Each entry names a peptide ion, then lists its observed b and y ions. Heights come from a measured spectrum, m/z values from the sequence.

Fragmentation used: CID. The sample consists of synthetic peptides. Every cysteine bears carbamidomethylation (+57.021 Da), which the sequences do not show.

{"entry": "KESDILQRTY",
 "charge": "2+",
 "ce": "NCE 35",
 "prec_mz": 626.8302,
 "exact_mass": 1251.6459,
 "peaks": [[182.081, 0.7, "y1"], [258.145, 12.1, "b2"], [283.129, 4.2, "y2"], [287.148, 0.2, "b5++"], [345.177, 4.1, "b3"], [397.232, 1.7, "y6++"], [439.230, 31.5, "y3"], [454.745, 0.6, "y7++"], [460.204, 39.9, "b4"], [485.769, 25.5, "b8++"], [498.261, 1.5, "y8++"], [536.293, 26.5, "b9++"], [562.783, 0.9, "y9++"], [567.289, 48.0, "y4"], [573.288, 17.9, "b5"], [680.373, 83.7, "y5"], [686.372, 14.1, "b6"], [793.457, 84.9, "y6"], [814.430, 11.9, "b7"], [908.484, 20.2, "y7"], [970.532, 3.7, "b8"], [995.516, 100.0, "y8"], [1071.579, 0.7, "b9"], [1124.558, 77.6, "y9"]]}

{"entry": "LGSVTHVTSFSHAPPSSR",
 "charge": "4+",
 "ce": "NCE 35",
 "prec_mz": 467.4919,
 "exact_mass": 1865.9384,
 "peaks": [[171.113, 4.3, "b2"], [175.095, 0.8, "y3++"], [175.119, 0.8, "y1"], [223.622, 0.6, "y4++"], [251.133, 0.3, "y7+++"], [258.145, 0.8, "b3"], [262.151, 0.2, "y2"], [272.148, 14.7, "y5++"], [280.144, 0.1, "y8+++"], [298.164, 1.0, "b6++"], [307.666, 2.0, "y6++"], [329.167, 0.9, "y9+++"], [347.698, 0.9, "b7++"], [349.183, 0.5, "y3"], [357.213, 0.6, "b4"], [358.177, 1.0, "y10+++"], [376.196, 1.6, "y7++"], [391.860, 0.6, "y11+++"], [398.222, 1.3, "b8++"], [418.547, 5.3, "b12+++"], [419.712, 0.9, "y8++"], [424.883, 3.0, "y12+++"], [441.738, 0.3, "b9++"], [442.226, 13.1, "b13+++"], [446.236, 5.8, "y4"], [470.569, 0.7, "y13+++"], [493.246, 1.0, "y9++"], [504.251, 10.1, "y14+++"], [506.928, 0.3, "b15+++"], [515.272, 0.2, "b10++"], [535.939, 0.3, "b16+++"], [536.762, 2.9, "y10++"], [537.274, 9.8, "y15+++"], [543.289, 19.3, "y5"], [558.788, 0.9, "b11++"], [564.950, 1.9, "b17+++"], [566.285, 69.3, "y16+++"], [585.292, 100.0, "y17+++"], [587.286, 14.4, "y11++"], [595.320, 1.7, "b6"], [614.326, 2.7, "y6"], [627.317, 3.2, "b12++"], [636.820, 5.1, "y12++"], [662.836, 8.1, "b13++"], [694.388, 0.2, "b7"], [705.350, 1.2, "y13++"], [711.362, 0.2, "b14++"], [751.385, 0.2, "y7"], [755.873, 1.3, "y14++"], [795.436, 0.2, "b8"], [803.405, 0.1, "b16++"], [805.408, 0.4, "y15++"], [838.417, 0.2, "y8"], [882.468, 0.1, "b9"], [985.485, 0.1, "y9"], [1116.568, 0.2, "b11"], [1173.565, 0.1, "y11"]]}

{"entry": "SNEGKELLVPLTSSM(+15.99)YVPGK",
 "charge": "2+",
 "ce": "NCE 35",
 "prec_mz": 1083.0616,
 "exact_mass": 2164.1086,
 "peaks": [[301.187, 0.5, "y3"], [331.125, 0.3, "b3"], [388.146, 0.7, "b4"], [400.255, 1.4, "y4"], [516.241, 2.5, "b5"], [534.290, 0.2, "b10++"], [563.319, 0.5, "y5"], [598.305, 0.5, "y11++"], [641.356, 1.6, "b12++"], [645.284, 5.2, "b6"], [704.381, 0.4, "y13++"], [710.354, 1.0, "y6"], [728.388, 1.2, "b14++"], [758.368, 7.0, "b7"], [797.386, 1.9, "y7"], [825.445, 0.5, "y15++"], [871.452, 18.5, "b8"], [883.438, 1.7, "b16++"], [884.418, 3.2, "y8"], [889.492, 2.1, "y16++"], [918.003, 2.2, "y17++"], [970.520, 78.6, "b9"], [982.524, 2.0, "y18++"], [985.466, 3.8, "y9"], [1010.009, 2.2, "b19++"], [1039.546, 2.9, "y19++"], [1067.573, 2.4, "b10"], [1098.550, 1.4, "y10"], [1180.657, 3.7, "b11"], [1195.603, 100.0, "y11"], [1281.705, 2.6, "b12"], [1294.671, 22.6, "y12"], [1368.737, 1.0, "b13"], [1407.755, 8.1, "y13"], [1455.769, 0.5, "b14"], [1520.839, 4.5, "y14"], [1602.804, 0.8, "b15"], [1649.882, 3.9, "y15"], [1765.868, 1.7, "b16"], [1777.977, 0.3, "y16"], [1834.998, 0.1, "y17"], [1864.936, 20.6, "b17"], [1964.041, 0.1, "y18"]]}

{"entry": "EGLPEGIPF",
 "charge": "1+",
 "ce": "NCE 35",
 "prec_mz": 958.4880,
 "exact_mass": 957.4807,
 "peaks": [[300.155, 0.4, "b3"], [376.223, 0.2, "y3"], [397.208, 6.8, "b4"], [433.245, 0.1, "y4"], [526.251, 4.8, "b5"], [562.287, 0.1, "y5"], [583.272, 3.6, "b6"], [659.340, 13.1, "y6"], [696.356, 100.0, "b7"], [772.424, 1.0, "y7"], [793.409, 10.1, "b8"], [829.445, 0.1, "y8"]]}

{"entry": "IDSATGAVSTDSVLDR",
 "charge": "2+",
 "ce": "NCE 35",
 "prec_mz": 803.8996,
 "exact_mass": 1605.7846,
 "peaks": [[229.118, 0.2, "b2"], [290.146, 2.1, "y2"], [316.150, 0.9, "b3"], [387.187, 1.1, "b4"], [403.230, 6.8, "y3"], [488.235, 2.3, "b5"], [496.256, 0.2, "y9++"], [502.298, 3.2, "y4"], [531.775, 0.2, "y10++"], [545.257, 1.4, "b6"], [560.286, 0.1, "y11++"], [589.330, 14.9, "y5"], [610.810, 2.3, "y12++"], [616.294, 8.5, "b7"], [646.328, 1.2, "y13++"], [689.844, 5.5, "y14++"], [704.357, 11.9, "y6"], [715.362, 23.4, "b8"], [747.358, 0.8, "y15++"], [805.405, 0.4, "y7"], [892.437, 100.0, "y8"], [903.442, 1.7, "b10"], [991.505, 46.9, "y9"], [1018.469, 4.2, "b11"], [1062.543, 12.5, "y10"], [1105.501, 1.5, "b12"], [1119.564, 32.3, "y11"], [1204.569, 3.4, "b13"], [1220.612, 15.8, "y12"], [1291.649, 1.8, "y13"], [1317.653, 2.2, "b14"], [1378.681, 1.2, "y14"], [1432.680, 2.2, "b15"], [1493.708, 0.3, "y15"]]}

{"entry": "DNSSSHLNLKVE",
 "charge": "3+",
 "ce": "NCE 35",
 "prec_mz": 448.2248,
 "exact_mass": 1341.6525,
 "peaks": [[148.060, 2.5, "y1"], [188.116, 0.1, "y3++"], [230.077, 22.8, "b2"], [244.658, 0.7, "y4++"], [247.129, 1.9, "y2"], [301.679, 1.7, "y5++"], [314.620, 0.3, "b6++"], [317.109, 3.8, "b3"], [358.221, 3.5, "y6++"], [371.162, 1.1, "b7++"], [375.224, 4.8, "y3"], [404.141, 13.8, "b4"], [426.751, 7.6, "y7++"], [428.183, 1.8, "b8++"], [470.267, 39.3, "y8++"], [488.308, 5.5, "y4"], [491.173, 0.5, "b5"], [513.783, 33.2, "y9++"], [548.773, 20.4, "b10++"], [557.299, 100.0, "y10++"], [598.307, 2.6, "b11++"], [602.351, 5.1, "y5"], [614.320, 1.5, "y11++"], [628.232, 0.6, "b6"], [715.435, 1.0, "y6"], [741.316, 0.1, "b7"], [852.494, 0.1, "y7"], [855.359, 0.1, "b8"], [968.443, 0.1, "b9"], [1026.558, 0.1, "y9"], [1096.538, 0.1, "b10"]]}

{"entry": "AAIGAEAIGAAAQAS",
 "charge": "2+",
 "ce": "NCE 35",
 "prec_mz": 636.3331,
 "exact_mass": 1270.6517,
 "peaks": [[256.166, 3.8, "b3"], [305.146, 6.6, "y3"], [313.187, 2.1, "b4"], [376.183, 12.6, "y4"], [384.224, 11.7, "b5"], [447.220, 24.4, "y5"], [513.267, 21.7, "b6"], [518.257, 11.7, "y6"], [575.278, 97.6, "y7"], [584.304, 100.0, "b7"], [688.362, 16.5, "y8"], [697.388, 83.5, "b8"], [754.409, 11.0, "b9"], [759.400, 18.2, "y9"], [825.446, 35.2, "b10"], [888.442, 12.0, "y10"], [896.484, 31.3, "b11"], [959.479, 2.1, "y11"], [967.521, 17.2, "b12"], [1016.501, 15.3, "y12"], [1095.579, 20.5, "b13"], [1129.585, 0.4, "y13"], [1166.616, 2.6, "b14"]]}